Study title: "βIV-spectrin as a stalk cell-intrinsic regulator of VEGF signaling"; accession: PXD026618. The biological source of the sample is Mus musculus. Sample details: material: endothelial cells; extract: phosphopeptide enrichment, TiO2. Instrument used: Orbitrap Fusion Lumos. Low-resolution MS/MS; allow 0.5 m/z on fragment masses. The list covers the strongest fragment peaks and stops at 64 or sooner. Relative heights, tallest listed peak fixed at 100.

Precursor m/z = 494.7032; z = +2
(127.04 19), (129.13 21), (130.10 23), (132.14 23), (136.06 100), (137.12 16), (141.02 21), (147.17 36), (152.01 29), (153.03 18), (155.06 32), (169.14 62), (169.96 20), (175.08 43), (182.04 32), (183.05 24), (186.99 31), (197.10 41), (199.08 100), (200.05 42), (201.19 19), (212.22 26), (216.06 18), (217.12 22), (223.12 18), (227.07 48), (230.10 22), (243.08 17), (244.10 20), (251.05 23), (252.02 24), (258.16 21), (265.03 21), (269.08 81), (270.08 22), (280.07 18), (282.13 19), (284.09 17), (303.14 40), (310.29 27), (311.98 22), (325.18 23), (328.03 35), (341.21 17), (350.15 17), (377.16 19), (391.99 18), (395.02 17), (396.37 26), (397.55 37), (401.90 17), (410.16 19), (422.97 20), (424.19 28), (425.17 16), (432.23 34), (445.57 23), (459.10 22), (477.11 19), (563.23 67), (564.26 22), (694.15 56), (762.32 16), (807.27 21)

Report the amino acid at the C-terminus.
The residue is arginine (R).

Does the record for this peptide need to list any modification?
Yes, modified as follows: phosphorylation on T1.

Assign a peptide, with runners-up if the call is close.
T[+79.9663]LMMEQR (near certain)

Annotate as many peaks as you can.
y1 (175.08); b2-H3PO4 (197.10); y4^2 (282.13); y2 (303.14); b3-H3PO4 (328.03); y3 (432.23); b4-H3PO4 (459.10); y4 (563.23); y4 M+1 (564.26); y5 (694.15); y6 (807.27)

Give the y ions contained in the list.
y1, y2, y3, y4, y5 and y6.

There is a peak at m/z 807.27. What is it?
The peak at m/z 807.27 is the ion y6, which here means the last 6 residues (LMMEQR), charge 1+.

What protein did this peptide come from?
Solute carrier family 12 member 6 (Slc12a6, Q924N4), residues 991 to 997 (other genes whose proteins hold it: 2).